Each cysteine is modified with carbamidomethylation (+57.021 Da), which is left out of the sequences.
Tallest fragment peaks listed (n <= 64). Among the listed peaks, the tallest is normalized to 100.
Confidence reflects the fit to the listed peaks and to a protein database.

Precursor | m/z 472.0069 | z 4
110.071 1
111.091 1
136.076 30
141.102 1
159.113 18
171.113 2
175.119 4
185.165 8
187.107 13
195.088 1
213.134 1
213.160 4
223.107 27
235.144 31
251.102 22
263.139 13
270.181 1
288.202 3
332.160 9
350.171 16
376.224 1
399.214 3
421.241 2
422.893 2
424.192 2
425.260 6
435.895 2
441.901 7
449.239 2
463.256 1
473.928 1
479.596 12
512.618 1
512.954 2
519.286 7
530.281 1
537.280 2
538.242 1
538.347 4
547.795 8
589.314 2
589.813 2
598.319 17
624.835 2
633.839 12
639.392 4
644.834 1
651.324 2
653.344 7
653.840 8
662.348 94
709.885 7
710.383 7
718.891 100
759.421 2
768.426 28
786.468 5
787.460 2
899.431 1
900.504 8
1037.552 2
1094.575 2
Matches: {"VSYVLGATGHNFTLHLR": "99%"}
Molecular formula: C86H133N25O23
Monoisotopic mass: 1884.0006 Da
Precursor error: -1.1 ppm
Bonds covered: 15 of 16
Residues whose order the peaks leave open: V1-S2
Annotated peaks:
| m/z | ion |
|---|---|
| 110.071 | immonium H |
| 136.076 | immonium Y |
| 159.113 | a(2) |
| 171.113 | internal LG |
| 175.119 | y(1) |
| 185.165 | internal VL-CO |
| 187.107 | b(2) |
| 195.088 | internal GH |
| 213.134 | y(3)²⁺ |
| 213.160 | internal VL |
| 223.107 | internal SY-CO |
| 235.144 | internal YV-CO |
| 251.102 | internal SY |
| 263.139 | internal YV |
| 270.181 | internal VLG |
| 288.202 | y(2) |
| 332.160 | b(3)-H2O |
| 350.171 | b(3) |
| 376.224 | internal YVL |
| 399.214 | y(10)³⁺ |
| 421.241 | a(4) |
| 422.893 | y(11)³⁺ |
| 425.260 | y(3) |
| 441.901 | y(12)³⁺ |
| 449.239 | b(4) |
| 463.256 | internal SYVL |
| 479.596 | y(13)³⁺ |
| 512.618 | y(14)³⁺ |
| 512.954 | y(14)³⁺ iso1 |
| 519.286 | y(8)²⁺ |
| 538.347 | y(4) |
| 547.795 | y(9)²⁺ |
| 589.314 | y(10)-H2O²⁺ |
| 589.813 | y(10)-H2O²⁺ iso1 |
| 598.319 | y(10)²⁺ |
| 624.835 | y(11)-H2O²⁺ |
| 633.839 | y(11)²⁺ |
| 639.392 | y(5) |
| 653.344 | y(12)-H2O²⁺ |
| 653.840 | y(12)-NH3²⁺ |
| 662.348 | y(12)²⁺ |
| 709.885 | y(13)-H2O²⁺ |
| 710.383 | y(13)-NH3²⁺ |
| 718.891 | y(13)²⁺ |
| 759.421 | y(14)-H2O²⁺ |
| 768.426 | y(14)²⁺ |
| 786.468 | y(6) |
| 900.504 | y(7) |
| 1094.575 | y(9) |

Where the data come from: Sample details: run type: standard. Fragmented by HCD. These are synthetic peptides, not a digest.